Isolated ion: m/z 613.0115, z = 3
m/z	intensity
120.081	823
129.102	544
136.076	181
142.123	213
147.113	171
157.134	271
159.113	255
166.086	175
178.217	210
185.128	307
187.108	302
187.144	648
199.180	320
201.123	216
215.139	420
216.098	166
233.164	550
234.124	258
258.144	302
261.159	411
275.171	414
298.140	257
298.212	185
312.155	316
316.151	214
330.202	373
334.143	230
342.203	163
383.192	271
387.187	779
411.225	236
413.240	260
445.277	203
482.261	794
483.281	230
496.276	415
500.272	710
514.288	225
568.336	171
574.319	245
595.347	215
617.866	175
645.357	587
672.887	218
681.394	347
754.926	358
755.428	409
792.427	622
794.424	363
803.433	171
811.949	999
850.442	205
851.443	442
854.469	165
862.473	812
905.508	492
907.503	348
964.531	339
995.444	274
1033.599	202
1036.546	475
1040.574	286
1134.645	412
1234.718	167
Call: LTNFQVTKLFAEAVQK
How sure: almost certain, 99%
Next best: none in contention
Modifications: none
Formula: C85H137N21O24
Calculated monoisotopic mass: 1836.0145 Da
Explained intensity: 42%
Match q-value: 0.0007
Species: Homo sapiens
Residues the ladder does not order: Q5-V6, A13-V14
Fragment ions: y14++ = 811.949; Imm-F = 120.081; y15++ = 862.473; a2 = 187.144; y7 = 792.427; y6 = 645.357; y1-H2O = 129.102; y8 = 905.508; b2 = 215.139; y2 = 275.171; y10 = 1134.645; y13++ M+1 = 755.428; y13++ = 754.926; y12++ = 681.394; b3-NH3 = 312.155; y2-NH3 = 258.144; y5 = 574.319; y4 = 445.277; y9 = 1033.599; y14-NH3++ = 803.433; y1 = 147.113

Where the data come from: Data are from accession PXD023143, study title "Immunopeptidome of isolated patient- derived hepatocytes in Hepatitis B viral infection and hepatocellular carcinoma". organism=Homo sapiens. Proteolytic digestion was not part of the sample preparation. MS instrument: Orbitrap Fusion Lumos | fragmentation: HCD.